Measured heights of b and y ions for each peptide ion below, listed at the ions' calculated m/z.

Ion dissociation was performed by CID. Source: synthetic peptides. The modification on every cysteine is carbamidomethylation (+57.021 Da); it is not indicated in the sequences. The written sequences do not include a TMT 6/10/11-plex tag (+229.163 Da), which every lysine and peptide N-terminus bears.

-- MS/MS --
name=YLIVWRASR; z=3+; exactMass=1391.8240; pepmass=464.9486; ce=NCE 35
175.119 | 6 y1
245.148 | 2 y4(2+)
262.151 | 3 y2
333.188 | 10 y3
338.188 | 2 y5(2+)
387.722 | 2 y6(2+)
393.234 | 6 b1
444.264 | 11 y7(2+)
489.289 | 3 y4
500.806 | 9 y8(2+)
506.318 | 19 b2
530.829 | 7 b6(2+)
566.347 | 4 b7(2+)
609.863 | 23 b8(2+)
619.402 | 100 b3
675.369 | 2 y5
718.470 | 11 b4

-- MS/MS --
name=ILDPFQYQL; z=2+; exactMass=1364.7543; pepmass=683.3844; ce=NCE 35
260.160 | 9 y2
343.254 | 4 b1
423.224 | 17 y3
456.338 | 13 b2
551.282 | 6 y4
571.365 | 30 b3
668.418 | 4 b4
795.404 | 12 y6
815.486 | 23 b5
910.430 | 6 y7
943.545 | 100 b6
1023.515 | 1 y8
1106.608 | 30 b7

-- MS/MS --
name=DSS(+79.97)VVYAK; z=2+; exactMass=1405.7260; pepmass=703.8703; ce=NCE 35
345.197 | 36 b1
376.276 | 63 y1
432.229 | 14 b2
447.313 | 44 y2
488.259 | 4 y6(2+)
531.775 | 6 y7(2+)
599.228 | 15 b3
610.376 | 100 y3
698.296 | 4 b4
709.445 | 29 y4
797.364 | 42 b5
808.513 | 55 y5
960.428 | 18 b6
975.511 | 7 y6
1031.465 | 20 b7
1062.543 | 11 y7

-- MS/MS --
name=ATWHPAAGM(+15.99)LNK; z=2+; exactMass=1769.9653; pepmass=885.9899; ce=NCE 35
301.207 | 9 b1
376.276 | 18 y1
402.255 | 13 b2
482.764 | 2 b7(2+)
490.319 | 5 y2
523.797 | 2 y8(2+)
588.334 | 25 b3
592.326 | 12 y9(2+)
603.403 | 9 y3
641.334 | 1 b10(2+)
685.366 | 3 y10(2+)
698.356 | 13 b11(2+)
725.393 | 100 b4
735.890 | 6 y11(2+)
750.438 | 2 y4
807.460 | 23 y5
822.446 | 8 b5
878.497 | 37 y6
893.483 | 6 b6
949.534 | 5 y7
964.520 | 8 b7
1021.542 | 3 b8
1046.587 | 85 y8
1168.577 | 2 b9
1183.646 | 18 y9
1281.661 | 3 b10
1369.725 | 5 y10
1395.704 | 7 b11
1470.772 | 2 y11

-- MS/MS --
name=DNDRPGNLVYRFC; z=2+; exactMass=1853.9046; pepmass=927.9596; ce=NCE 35
345.197 | 6 b1
459.240 | 3 b2
556.288 | 6 b8(2+)
574.267 | 35 b3
605.823 | 2 b9(2+)
641.330 | 42 y10(2+)
645.281 | 4 y4
687.354 | 3 b10(2+)
698.843 | 2 y11(2+)
730.368 | 7 b4
744.350 | 12 y5
755.865 | 100 y12(2+)
765.405 | 11 b11(2+)
827.421 | 2 b5
838.939 | 18 b12(2+)
857.434 | 5 y6
884.442 | 12 b6
971.477 | 2 y7
998.485 | 2 b7
1028.498 | 2 y8
1111.569 | 1 b8
1125.551 | 22 y9
1210.638 | 3 b9
1281.652 | 23 y10
1373.701 | 1 b10
1510.722 | 3 y12

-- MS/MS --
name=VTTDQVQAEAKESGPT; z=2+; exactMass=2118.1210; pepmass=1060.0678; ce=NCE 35
329.239 | 7 b1
430.286 | 20 b2
531.334 | 20 b3
623.827 | 20 y10(2+)
646.361 | 87 b4
673.362 | 67 y11(2+)
737.391 | 7 y12(2+)
774.419 | 20 b5
815.464 | 47 b11(2+)
845.428 | 27 y14(2+)
847.472 | 27 y6
873.488 | 27 b6
879.986 | 100 b12(2+)
918.509 | 47 y7
923.502 | 60 b13(2+)
952.012 | 73 b14(2+)
1000.539 | 80 b15(2+)
1001.547 | 40 b7
1047.552 | 7 y8
1072.584 | 13 b8
1118.589 | 20 y9
1201.626 | 47 b9
1246.648 | 27 y10
1272.663 | 13 b10
1345.716 | 13 y11
1473.775 | 60 y12
1588.802 | 7 y13

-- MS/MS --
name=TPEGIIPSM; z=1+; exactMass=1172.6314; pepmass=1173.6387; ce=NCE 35
331.218 | 2 b1
557.313 | 8 b3
614.335 | 14 b4
727.419 | 58 b5
840.503 | 100 b6
843.428 | 13 y8
937.556 | 2 b7
1024.588 | 6 b8

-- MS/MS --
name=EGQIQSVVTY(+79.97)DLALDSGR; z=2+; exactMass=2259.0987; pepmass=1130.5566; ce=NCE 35
319.172 | 14 y3
359.213 | 11 b1
416.234 | 10 b2
434.199 | 14 y4
544.293 | 45 b3
545.234 | 8 y9(2+)
547.283 | 17 y5
595.758 | 3 y10(2+)
618.321 | 16 y6
645.292 | 3 y11(2+)
657.377 | 34 b4
694.826 | 4 y12(2+)
731.405 | 100 y7
738.343 | 3 y13(2+)
785.435 | 58 b5
802.372 | 3 y14(2+)
846.432 | 16 y8
858.914 | 6 y15(2+)
872.468 | 33 b6
922.943 | 4 y16(2+)
951.454 | 5 y17(2+)
971.536 | 65 b7
1070.604 | 73 b8
1089.461 | 74 y9
1171.652 | 17 b9
1190.509 | 44 y10
1289.577 | 61 y11
1388.646 | 22 y12
1414.682 | 16 b10
1475.678 | 40 y13
1529.709 | 61 b11
1603.736 | 2 y14
1642.793 | 16 b12
1713.830 | 19 b13
1716.820 | 15 y15
1826.914 | 14 b14
1844.879 | 8 y16
1901.900 | 17 y17
1941.941 | 46 b15

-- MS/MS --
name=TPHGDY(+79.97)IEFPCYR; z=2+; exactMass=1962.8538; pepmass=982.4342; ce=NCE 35
331.218 | 46 b1
338.182 | 7 y2
428.271 | 9 b2
490.707 | 9 b6(2+)
492.734 | 2 y7(2+)
498.213 | 3 y3
547.250 | 12 b7(2+)
565.330 | 29 b3
595.266 | 100 y4
611.771 | 4 b8(2+)
614.249 | 2 y8(2+)
622.351 | 14 b4
671.762 | 7 y9(2+)
685.305 | 17 b9(2+)
700.273 | 29 y10(2+)
733.831 | 13 b10(2+)
737.378 | 89 b5
742.334 | 93 y5
768.802 | 14 y11(2+)
813.847 | 12 b11(2+)
817.329 | 67 y12(2+)
871.377 | 40 y6
1093.492 | 21 b7
1222.534 | 48 b8
1227.490 | 72 y8
1342.517 | 19 y9
1369.603 | 64 b9
1399.539 | 48 y10
1466.656 | 4 b10
1536.598 | 52 y11
1626.686 | 2 b11
1633.651 | 62 y12
1789.749 | 12 b12

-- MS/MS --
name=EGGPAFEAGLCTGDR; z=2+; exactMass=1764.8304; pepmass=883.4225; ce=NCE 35
347.167 | 2 y3
359.213 | 29 b1
416.234 | 21 b2
448.215 | 6 y4
473.256 | 31 b3
570.308 | 7 b4
608.246 | 11 y5
641.346 | 36 b5
675.809 | 2 y13(2+)
704.320 | 2 y14(2+)
721.330 | 9 y6
778.351 | 22 y7
788.414 | 40 b6
849.388 | 100 y8
917.457 | 86 b7
978.431 | 33 y9
988.494 | 37 b8
1045.515 | 32 b9
1125.499 | 29 y10
1158.599 | 39 b10
1196.536 | 7 y11
1293.589 | 48 y12
1318.630 | 15 b11
1350.611 | 19 y13
1407.632 | 89 y14
1419.678 | 8 b12
1476.699 | 3 b13
1591.726 | 90 b14

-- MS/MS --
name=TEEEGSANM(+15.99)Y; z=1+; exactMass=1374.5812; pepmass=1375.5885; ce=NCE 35
460.260 | 15 b2
589.303 | 32 b3
718.346 | 58 b4
775.367 | 24 b5
787.293 | 2 y7
862.399 | 52 b6
916.335 | 3 y8
933.436 | 60 b7
1045.378 | 2 y9
1047.479 | 100 b8
1194.515 | 61 b9

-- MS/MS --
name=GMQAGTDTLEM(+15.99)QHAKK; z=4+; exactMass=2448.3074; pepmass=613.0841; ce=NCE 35
314.548 | 5 y4(3+)
357.234 | 2 y5(3+)
367.270 | 21 y2(2+)
376.276 | 9 y1
402.789 | 47 y3(2+)
406.246 | 14 y6(3+)
418.232 | 7 b2
449.260 | 9 y7(3+)
471.318 | 63 y4(2+)
486.955 | 21 y8(3+)
520.638 | 40 y9(3+)
535.348 | 16 y5(2+)
546.291 | 26 b3
558.980 | 7 y10(3+)
592.662 | 100 y11(3+)
617.328 | 14 b4
635.349 | 2 y13(3+)
673.387 | 70 y7(2+)
674.349 | 28 b5
692.020 | 7 b15(3+)
721.715 | 2 y15(3+)
729.929 | 26 y8(2+)
733.534 | 2 y2
775.397 | 12 b6
780.453 | 14 y9(2+)
804.571 | 2 y3
823.379 | 9 b13(2+)
837.966 | 19 y10(2+)
858.898 | 2 b14(2+)
888.490 | 5 y11(2+)
890.424 | 19 b7
917.001 | 7 y12(2+)
991.472 | 12 b8
1104.556 | 5 b9
1233.598 | 5 b10

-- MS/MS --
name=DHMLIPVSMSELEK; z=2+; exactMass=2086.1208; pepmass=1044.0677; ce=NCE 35
345.197 | 6 b1
376.276 | 4 y1
482.256 | 7 b2
505.318 | 3 y2
613.297 | 18 b3
618.402 | 5 y3
726.381 | 47 b4
747.445 | 2 y4
803.443 | 3 y12(2+)
834.477 | 4 y5
839.465 | 64 b5
871.973 | 2 y13(2+)
965.518 | 5 y6
1052.550 | 5 y7
1151.618 | 2 y8
1248.671 | 100 y9
1361.755 | 13 y10
1469.733 | 2 b11
1474.839 | 8 y11
1582.817 | 1 b12
1605.879 | 4 y12
1711.860 | 3 b13
1742.938 | 5 y13

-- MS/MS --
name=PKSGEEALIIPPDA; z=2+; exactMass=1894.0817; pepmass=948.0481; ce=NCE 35
302.135 | 3 y3
399.187 | 39 y4
512.271 | 5 y5
579.332 | 10 b7(2+)
625.356 | 1 y6
635.874 | 20 b8(2+)
684.481 | 4 b2
692.416 | 73 b9(2+)
738.440 | 3 y7
748.958 | 100 b10(2+)
771.513 | 3 b3
784.940 | 4 y13(2+)
797.484 | 8 b11(2+)
809.477 | 3 y8
828.534 | 3 b4
846.011 | 5 b12(2+)
903.524 | 41 b13(2+)
957.577 | 2 b5
1067.562 | 1 y10
1086.620 | 3 b6
1124.583 | 2 y11
1157.657 | 3 b7
1211.615 | 3 y12
1270.741 | 3 b8
1383.825 | 8 b9
1496.909 | 51 b10